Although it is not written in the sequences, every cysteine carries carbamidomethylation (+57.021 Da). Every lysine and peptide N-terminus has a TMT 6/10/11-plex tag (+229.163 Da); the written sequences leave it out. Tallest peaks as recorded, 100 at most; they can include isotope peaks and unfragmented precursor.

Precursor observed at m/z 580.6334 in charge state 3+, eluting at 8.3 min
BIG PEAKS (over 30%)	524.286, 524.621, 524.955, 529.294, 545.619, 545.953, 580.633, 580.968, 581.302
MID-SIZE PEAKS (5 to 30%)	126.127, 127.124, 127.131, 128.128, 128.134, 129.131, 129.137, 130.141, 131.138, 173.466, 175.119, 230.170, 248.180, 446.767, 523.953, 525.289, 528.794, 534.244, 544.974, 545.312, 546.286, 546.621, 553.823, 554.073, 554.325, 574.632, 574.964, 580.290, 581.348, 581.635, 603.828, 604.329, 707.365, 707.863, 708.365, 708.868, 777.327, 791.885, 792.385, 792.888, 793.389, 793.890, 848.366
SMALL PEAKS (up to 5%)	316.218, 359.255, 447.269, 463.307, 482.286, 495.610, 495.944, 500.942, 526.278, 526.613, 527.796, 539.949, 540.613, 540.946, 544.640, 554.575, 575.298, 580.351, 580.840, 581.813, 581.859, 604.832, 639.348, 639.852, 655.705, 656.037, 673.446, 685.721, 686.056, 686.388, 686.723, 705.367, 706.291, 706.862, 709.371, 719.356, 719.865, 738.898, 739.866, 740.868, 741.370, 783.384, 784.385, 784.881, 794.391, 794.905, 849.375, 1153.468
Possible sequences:
#1 KSW[Dioxidation]AAGDACQR (prob. 90%)
Calculated mass: 1738.8826 Da
Precursor mass error: -2.5 ppm
Backbone bonds with an ion: 8 of 10
Taxon: Chaetomium thermophilum
Observed mass: 1738.878 Da
Order not shown by the fragments: S2-W3, G6-D7
Fragment ions:
175.119 y1
534.244 y4
706.291 y6
777.327 y7
848.366 y8
1153.468 y10
446.767 b3 2+
482.286 b4 2+
603.828 b7 2+
639.348 b8 2+
719.356 b9 2+
783.384 b10 2+
574.632 parent-H2O 3+
580.633 parent 3+
230.170 cleaved tag
126.127 reporter ion
127.124 reporter ion
127.131 reporter ion
128.128 reporter ion
128.134 reporter ion
129.131 reporter ion
129.137 reporter ion
130.141 reporter ion
131.138 reporter ion
447.269 b3 2+ 13C
574.964 parent-H2O 3+ 13C
575.298 parent-H2O 3+ 13C2
580.968 parent 3+ 13C
581.302 parent 3+ 13C2
581.635 parent 3+ 13C3
604.329 b7 2+ 13C
604.832 b7 2+ 13C2
639.852 b8 2+ 13C
849.375 y8 13C

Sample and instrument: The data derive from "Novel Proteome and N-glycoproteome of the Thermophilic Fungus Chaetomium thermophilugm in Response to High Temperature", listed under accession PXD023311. The sample was sourced from Thermochaetoides thermophila. Recorded for this sample: strain: CGMCC 3.17990; material: mycelium; medium: CCM medium; time: 3 days growth; temperature: 30, 50 and 55 °C mixed in one TMT set; fraction: 13. enzyme=trypsin. The instrument in this experiment was Q Exactive Plus; ions were fragmented by HCD.